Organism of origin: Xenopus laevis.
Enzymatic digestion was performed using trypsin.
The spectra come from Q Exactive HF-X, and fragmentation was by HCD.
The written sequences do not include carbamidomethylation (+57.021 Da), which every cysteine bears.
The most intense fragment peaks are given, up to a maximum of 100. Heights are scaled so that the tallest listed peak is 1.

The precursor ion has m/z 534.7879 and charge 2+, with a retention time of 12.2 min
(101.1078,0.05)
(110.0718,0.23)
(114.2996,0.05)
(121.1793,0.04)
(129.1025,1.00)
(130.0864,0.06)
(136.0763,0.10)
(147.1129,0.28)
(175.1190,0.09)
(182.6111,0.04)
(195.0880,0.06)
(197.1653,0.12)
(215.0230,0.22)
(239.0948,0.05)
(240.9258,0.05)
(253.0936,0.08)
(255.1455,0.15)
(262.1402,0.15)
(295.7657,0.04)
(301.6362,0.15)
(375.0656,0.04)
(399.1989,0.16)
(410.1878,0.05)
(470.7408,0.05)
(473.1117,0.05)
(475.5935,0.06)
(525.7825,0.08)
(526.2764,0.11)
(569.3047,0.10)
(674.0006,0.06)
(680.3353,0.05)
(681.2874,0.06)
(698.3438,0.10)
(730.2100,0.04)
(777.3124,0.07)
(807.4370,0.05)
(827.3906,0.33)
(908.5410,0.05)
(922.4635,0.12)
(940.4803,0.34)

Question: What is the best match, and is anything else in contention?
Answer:
1) KLEEGLHDK 99%

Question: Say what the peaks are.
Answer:
ion	m/z
y1	147.1129
y2	262.1402
y3	399.1989
y5	569.3047
y6	698.3438
y7	827.3906
y8	940.4803
y8++	470.7408
b7	807.4370
b8	922.4635
y1-H2O	129.1025
y1-NH3	130.0864
y6-H2O	680.3353
a1	101.1078
precursor-H2O++	525.7825
precursor-NH3++	526.2764
internal HD	253.0936
imm. H	110.0718

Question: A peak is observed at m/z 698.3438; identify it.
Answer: That peak, m/z 698.3438, is y6: the last 6 residues (EGLHDK), charge 1+.